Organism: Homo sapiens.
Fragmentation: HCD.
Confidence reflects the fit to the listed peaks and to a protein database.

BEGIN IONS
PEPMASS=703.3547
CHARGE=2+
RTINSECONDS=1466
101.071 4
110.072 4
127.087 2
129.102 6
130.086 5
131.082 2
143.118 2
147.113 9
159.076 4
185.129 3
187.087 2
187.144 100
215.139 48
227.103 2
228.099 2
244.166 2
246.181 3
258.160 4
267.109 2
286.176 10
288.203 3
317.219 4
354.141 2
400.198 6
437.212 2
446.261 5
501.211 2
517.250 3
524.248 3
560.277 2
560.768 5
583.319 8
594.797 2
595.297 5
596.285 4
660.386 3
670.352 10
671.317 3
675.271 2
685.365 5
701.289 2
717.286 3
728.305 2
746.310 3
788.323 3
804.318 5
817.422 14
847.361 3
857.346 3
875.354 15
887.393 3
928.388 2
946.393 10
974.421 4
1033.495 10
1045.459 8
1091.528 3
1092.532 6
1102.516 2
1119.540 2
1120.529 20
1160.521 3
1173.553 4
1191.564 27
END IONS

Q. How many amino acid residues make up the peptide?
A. The peptide is 13 residues long.

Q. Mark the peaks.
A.
187.144	a2
215.139	b2
1191.564	y11
1120.529	y10
817.422	y7
1033.495	y9
670.352	y6
286.176	b3
147.113	y1
583.319	y5
129.102	y1-H2O
560.768	y10++
446.261	y4
130.086	y1-NH3
596.285	y11++
1173.553	y11-H2O
110.072	H immonium
159.076	int AS
317.219	y3
246.181	y2
1160.521	b11
517.250	y9++
185.129	int LA
501.211	int EFSH
1102.516	y10-H2O
131.082	int AS-CO
267.109	int HE
437.212	int HEAV
354.141	int SHE

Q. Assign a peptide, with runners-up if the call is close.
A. TLASSEFSHEAVK
Posterior probability: 99%

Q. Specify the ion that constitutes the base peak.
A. Ion a2 is the peak at m/z 187.144: the first 2 residues (TL), charge 1+, minus CO.

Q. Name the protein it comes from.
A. AP-2 complex subunit alpha-1 (AP2A1, O95782), residues 355 to 367; it is shared, with other genes numbering 1.

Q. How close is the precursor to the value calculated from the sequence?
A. theoretical_mz=703.3515; error=+4.5 ppm.